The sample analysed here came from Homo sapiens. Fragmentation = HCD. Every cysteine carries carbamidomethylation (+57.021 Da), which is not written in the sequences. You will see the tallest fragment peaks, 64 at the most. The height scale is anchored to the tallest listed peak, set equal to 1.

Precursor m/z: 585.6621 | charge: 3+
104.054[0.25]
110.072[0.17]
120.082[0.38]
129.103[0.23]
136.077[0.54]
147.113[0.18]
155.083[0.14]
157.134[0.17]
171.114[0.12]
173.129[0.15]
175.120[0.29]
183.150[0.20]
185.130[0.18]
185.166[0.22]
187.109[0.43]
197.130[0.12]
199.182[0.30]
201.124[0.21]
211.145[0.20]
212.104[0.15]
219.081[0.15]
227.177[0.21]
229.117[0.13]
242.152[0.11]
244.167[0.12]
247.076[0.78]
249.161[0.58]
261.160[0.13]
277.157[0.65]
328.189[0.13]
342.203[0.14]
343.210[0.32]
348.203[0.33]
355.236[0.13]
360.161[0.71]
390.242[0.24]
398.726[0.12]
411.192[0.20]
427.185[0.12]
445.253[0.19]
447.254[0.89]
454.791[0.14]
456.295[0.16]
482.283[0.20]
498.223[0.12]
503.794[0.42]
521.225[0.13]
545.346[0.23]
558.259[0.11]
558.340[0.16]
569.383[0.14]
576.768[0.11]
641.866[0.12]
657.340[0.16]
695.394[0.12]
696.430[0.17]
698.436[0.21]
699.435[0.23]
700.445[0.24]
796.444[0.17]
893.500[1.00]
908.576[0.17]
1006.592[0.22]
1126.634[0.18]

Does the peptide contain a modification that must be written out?
No modification to report.

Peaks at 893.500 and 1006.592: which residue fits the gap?
Observed difference: 113.092. Matching residue: leucine or isoleucine (L/I). Residue mass: 113.084.

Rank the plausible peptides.
MDLLYILPTHIQAAR, 99%

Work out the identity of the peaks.
104.054  Imm-M
110.072  Imm-H
136.077  Imm-Y
175.120  y1
183.150  internal LP-CO
199.182  internal LL-CO
201.124  internal DL-CO
211.145  internal LP
219.081  a2
227.177  internal LL
229.117  internal DL
242.152  internal IQ
247.076  b2
249.161  internal LY-CO
277.157  internal LY
342.203  internal DLL
348.203  y6++
360.161  b3
390.242  internal LLY
398.726  y7++
445.253  y4
447.254  y8++
503.794  y9++
558.340  y5
641.866  y11++
695.394  y6
796.444  y7
893.500  y8
1006.592  y9

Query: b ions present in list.
b2 and b3.